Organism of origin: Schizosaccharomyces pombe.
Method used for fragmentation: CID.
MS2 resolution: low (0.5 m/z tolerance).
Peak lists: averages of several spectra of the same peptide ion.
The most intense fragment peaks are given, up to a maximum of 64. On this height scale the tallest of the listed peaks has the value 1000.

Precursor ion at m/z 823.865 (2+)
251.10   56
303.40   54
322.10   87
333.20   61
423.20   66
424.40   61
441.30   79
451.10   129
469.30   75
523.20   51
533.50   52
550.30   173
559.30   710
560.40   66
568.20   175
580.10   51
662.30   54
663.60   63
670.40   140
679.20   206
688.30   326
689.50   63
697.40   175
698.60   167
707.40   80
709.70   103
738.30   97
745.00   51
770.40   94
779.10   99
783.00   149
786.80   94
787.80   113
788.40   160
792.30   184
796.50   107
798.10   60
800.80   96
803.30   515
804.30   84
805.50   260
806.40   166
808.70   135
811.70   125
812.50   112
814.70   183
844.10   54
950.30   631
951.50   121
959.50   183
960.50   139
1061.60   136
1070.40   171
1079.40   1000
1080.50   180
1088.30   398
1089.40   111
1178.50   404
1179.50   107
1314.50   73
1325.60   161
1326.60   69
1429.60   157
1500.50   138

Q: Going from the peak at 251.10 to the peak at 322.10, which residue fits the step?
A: The step is 71.00; alanine (A) has residue mass 71.04 and matches it.

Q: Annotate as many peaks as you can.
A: 333.20 -> y3; 559.30 -> y5; 688.30 -> y6; 803.30 -> y7; 950.30 -> y8; 1079.40 -> y9; 1178.50 -> y10; 1325.60 -> y11; 251.10 -> b2; 322.10 -> b3; 469.30 -> b4; 568.20 -> b5; 697.40 -> b6; 959.50 -> b8; 1088.30 -> b9; 1314.50 -> b11; 1429.60 -> b12; 1500.50 -> b13; 451.10 -> b4-H2O; 550.30 -> b5-H2O; 679.20 -> b6-H2O; 1070.40 -> b9-H2O; 441.30 -> a4; 814.70 -> p-H2O++; 560.40 -> y5 isotope; 804.30 -> y7 isotope; 960.50 -> b8 isotope; 1080.50 -> y9 isotope; 1089.40 -> b9 isotope; 1179.50 -> y10 isotope; 1326.60 -> y11 isotope

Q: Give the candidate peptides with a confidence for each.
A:
1) SYAFVEFDEPEDAK (secure)

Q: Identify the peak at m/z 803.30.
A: The annotation at m/z 803.30 is y7, which stands for the last 7 residues (DEPEDAK), charge 1+.

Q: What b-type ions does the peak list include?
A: b2, b3, b4, b5, b6, b8, b9, b11, b12 and b13.

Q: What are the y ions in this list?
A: y3, y5, y6, y7, y8, y9, y10 and y11.

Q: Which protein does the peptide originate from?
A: Uncharacterized RNA-binding protein C428.12c (SPBC428.12c, O94359), residues 47 to 60.